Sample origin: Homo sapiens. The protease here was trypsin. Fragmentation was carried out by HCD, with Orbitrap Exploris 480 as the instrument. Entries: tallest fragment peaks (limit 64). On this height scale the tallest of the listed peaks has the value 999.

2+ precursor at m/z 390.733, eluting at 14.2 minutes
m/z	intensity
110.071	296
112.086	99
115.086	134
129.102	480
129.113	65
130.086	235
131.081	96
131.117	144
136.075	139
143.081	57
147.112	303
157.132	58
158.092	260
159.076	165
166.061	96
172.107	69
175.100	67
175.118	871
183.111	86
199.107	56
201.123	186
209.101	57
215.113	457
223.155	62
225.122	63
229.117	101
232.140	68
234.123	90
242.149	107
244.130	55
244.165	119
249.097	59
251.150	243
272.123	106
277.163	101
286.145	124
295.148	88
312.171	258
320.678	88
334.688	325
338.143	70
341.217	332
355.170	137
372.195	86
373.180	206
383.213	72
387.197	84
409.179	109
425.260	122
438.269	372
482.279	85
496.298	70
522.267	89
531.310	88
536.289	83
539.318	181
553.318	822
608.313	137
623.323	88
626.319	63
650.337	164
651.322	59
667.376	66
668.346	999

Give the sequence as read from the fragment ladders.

The neutral mass is 779.451 Da for the 2+ precursor at m/z 390.733.

y-ion series, C-terminus onward, starting at 19.018 (water plus a proton):
y1 147.112: +128.094 = K
y2 244.165: +97.053 = P
y3 341.217: +97.052 = P
y4 438.269: +97.052 = P
y5 539.318: +101.049 = T
y6 667.376: +128.058 = Q
Going from the last y ion to the whole peptide (MH+): 113.08 = L/I

For the matched peptide, IQTPPPK, the calculated mass is 779.454 Da. These steps cannot tell L from I.

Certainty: 99%
Marked peaks:
m/z 147.112: y1
m/z 244.165: y2
m/z 341.217: y3
m/z 438.269: y4
m/z 539.318: y5
m/z 667.376: y6
m/z 242.149: b2
m/z 129.102: y1-H2O
m/z 130.086: y1-NH3
m/z 225.122: b2-NH3